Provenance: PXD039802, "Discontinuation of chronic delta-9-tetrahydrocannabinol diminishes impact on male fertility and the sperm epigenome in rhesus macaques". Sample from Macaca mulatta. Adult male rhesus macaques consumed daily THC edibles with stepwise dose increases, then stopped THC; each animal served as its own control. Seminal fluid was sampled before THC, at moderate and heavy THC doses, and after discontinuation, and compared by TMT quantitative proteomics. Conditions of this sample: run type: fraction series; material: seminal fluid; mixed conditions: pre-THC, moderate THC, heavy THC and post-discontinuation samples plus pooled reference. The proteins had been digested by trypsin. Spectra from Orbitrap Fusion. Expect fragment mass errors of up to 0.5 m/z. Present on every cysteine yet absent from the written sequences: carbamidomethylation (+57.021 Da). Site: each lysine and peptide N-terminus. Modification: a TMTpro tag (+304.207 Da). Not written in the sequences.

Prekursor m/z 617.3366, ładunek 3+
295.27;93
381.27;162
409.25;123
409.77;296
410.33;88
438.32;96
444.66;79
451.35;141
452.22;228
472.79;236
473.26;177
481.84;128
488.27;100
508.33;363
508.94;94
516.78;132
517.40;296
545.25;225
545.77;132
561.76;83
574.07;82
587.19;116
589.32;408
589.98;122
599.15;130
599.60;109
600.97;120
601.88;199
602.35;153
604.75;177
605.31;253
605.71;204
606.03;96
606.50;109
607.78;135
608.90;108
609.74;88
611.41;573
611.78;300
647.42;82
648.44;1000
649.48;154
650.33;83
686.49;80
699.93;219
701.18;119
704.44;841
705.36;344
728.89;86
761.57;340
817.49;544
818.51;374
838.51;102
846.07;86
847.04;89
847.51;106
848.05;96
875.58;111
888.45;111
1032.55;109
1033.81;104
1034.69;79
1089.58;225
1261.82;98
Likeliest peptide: VLMLGGSALN[+0.9840]HNYR (prob. 0.99)
Modifications: deamidation on N10
Molecular formula: C75[13C]7H133N21[15N]2O23S
Matched intensity: 58%
Bond coverage: 10 of 13
Neutral mass: 1848.988 Da
Peak identities:
y4++: 295.27
y6++: 409.25
y7++: 444.66
y3+: 452.22
b7-H2O++: 472.79
b7++: 481.84
y8++: 488.27
y9++: 516.78
b2+ or b8++: 517.40
y10++: 545.25
b9++: 574.07
y4+: 589.32
y11++: 601.88
precursor-H2O+++: 611.41
b3+: 648.44
b3+ iso1: 649.48
b11++: 699.93
y5+: 704.44
y5+ iso1: 705.36
b4+: 761.57
y6+: 817.49
b13++: 838.51
b6+: 875.58
y7+: 888.45
y9+: 1032.55
y10+: 1089.58
b10+: 1261.82